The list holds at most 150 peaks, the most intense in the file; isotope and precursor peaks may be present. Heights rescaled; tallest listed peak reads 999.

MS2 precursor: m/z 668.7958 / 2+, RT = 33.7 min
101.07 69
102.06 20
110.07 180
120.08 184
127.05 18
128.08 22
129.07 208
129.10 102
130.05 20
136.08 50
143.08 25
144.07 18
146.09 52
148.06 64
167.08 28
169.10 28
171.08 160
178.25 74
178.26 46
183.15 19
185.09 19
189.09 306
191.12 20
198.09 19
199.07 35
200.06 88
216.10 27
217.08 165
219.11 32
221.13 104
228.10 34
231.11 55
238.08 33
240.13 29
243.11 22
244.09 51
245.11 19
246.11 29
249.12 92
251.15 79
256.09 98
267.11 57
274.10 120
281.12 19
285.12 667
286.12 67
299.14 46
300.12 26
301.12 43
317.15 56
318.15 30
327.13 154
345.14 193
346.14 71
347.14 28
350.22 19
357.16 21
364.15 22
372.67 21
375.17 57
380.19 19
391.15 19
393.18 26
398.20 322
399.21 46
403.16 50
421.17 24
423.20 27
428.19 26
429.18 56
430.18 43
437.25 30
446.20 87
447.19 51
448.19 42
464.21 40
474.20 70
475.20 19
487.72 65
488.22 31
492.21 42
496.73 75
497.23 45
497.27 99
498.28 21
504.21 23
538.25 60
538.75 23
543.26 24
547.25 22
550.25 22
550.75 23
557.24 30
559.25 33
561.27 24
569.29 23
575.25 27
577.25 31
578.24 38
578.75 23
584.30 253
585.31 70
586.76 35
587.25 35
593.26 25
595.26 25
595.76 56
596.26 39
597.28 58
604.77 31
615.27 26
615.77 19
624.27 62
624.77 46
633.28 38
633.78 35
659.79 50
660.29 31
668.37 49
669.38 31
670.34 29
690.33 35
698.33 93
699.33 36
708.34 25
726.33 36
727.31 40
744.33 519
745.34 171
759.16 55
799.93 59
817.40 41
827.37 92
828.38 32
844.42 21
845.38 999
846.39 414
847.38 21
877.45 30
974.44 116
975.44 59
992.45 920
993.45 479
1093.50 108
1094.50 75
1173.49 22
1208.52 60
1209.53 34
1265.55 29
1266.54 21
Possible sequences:
* AGN[Deamidated]TFTC[Carbamidomethyl]SVLHE (confident, 99%)
Explained intensity: 78%; Backbone bonds with an ion: 11 of 11; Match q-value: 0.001; Neutral mass: 1335.577 Da; Stretches of unproven order: none
Fragment ions: 148.06 [y1 +E]; 285.12 [y2 +H]; 398.20 [y3 +L]; 497.27 [y4 +V]; 584.30 [y5 +S]; 744.33 [y6 +C[Carbamidomethyl]]; 372.67 [y6^2]; 845.38 [y7 +T]; 423.20 [y7^2]; 992.45 [y8 +F]; 496.73 [y8^2]; 1093.50 [y9 +T]; 547.25 [y9^2]; 1208.52 [y10 +N[Deamidated]]; 604.77 [y10^2]; 1265.55 [y11 +G]; 633.28 [y11^2]; 129.07 [b2 +AG]; 244.09 [b3 +N[Deamidated]]; 345.14 [b4 +T]; 492.21 [b5 +F]; 593.26 [b6 +T]; 130.05 [y1-H2O]; 267.11 [y2-H2O]; 380.19 [y3-H2O]; 726.33 [y6-H2O]; 827.37 [y7-H2O]; 974.44 [y8-H2O]; 487.72 [y8-H2O^2]; 538.25 [y9-H2O^2]; 595.76 [y10-H2O^2]; 624.27 [y11-H2O^2]; 327.13 [b4-H2O]; 474.20 [b5-H2O]; 575.25 [b6-H2O]; 586.76 [b11-NH3^2]; 101.07 [a2]; 216.10 [a3]; 317.15 [a4]; 464.21 [a5]; 659.79 [precursor-H2O^2]; 189.09 [int. N[Deamidated]T-CO]; 199.07 [int. N[Deamidated]T-H2O]; 217.08 [int. N[Deamidated]T]; 221.13 [int. TF-CO]; 231.11 [int. TF-H2O]; 249.12 [int. TF]; 251.15 [int. LH]; 256.09 [int. GN[Deamidated]T-H2O]; 274.10 [int. GN[Deamidated]T]; 346.14 [int. N[Deamidated]TF-H2O]; 347.14 [int. C[Carbamidomethyl]SV]; 350.22 [int. VLH]; 364.15 [int. N[Deamidated]TF]; 421.17 [int. GN[Deamidated]TF]; 437.25 [int. SVLH]; 448.19 [int. TC[Carbamidomethyl]SV]; 102.06 [immonium E]; 110.07 [immonium H]; 120.08 [immonium F]; 286.12 [y2+i]; 399.21 [y3+i]; 475.20 [b5-H2O+i]; 488.22 [y8-H2O^2+i]; 497.23 [y8^2+i]; 498.28 [y4+i]; 538.75 [y9-H2O^2+i]; 585.31 [y5+i]; 596.26 [y10-H2O^2+i]; 624.77 [y11-H2O^2+i]; 633.78 [y11^2+i]; 660.29 [precursor-H2O^2+i]; 745.34 [y6+i]; 828.38 [y7-H2O+i]; 846.39 [y7+i]; 847.38 [y7+2i]; 975.44 [y8-H2O+i]; 993.45 [y8+i]; 1094.50 [y9+i]; 1209.53 [y10+i]; 1266.54 [y11+i]

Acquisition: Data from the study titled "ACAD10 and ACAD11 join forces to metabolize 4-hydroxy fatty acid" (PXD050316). The biological material was derived from Homo sapiens. Recorded for this sample: material: cell lysate affinity pull-down; extract: anti-HA pull-down. The peptides result from digestion with Glu-C. Tandem mass spectra were obtained on Orbitrap Fusion Lumos by means of HCD fragmentation.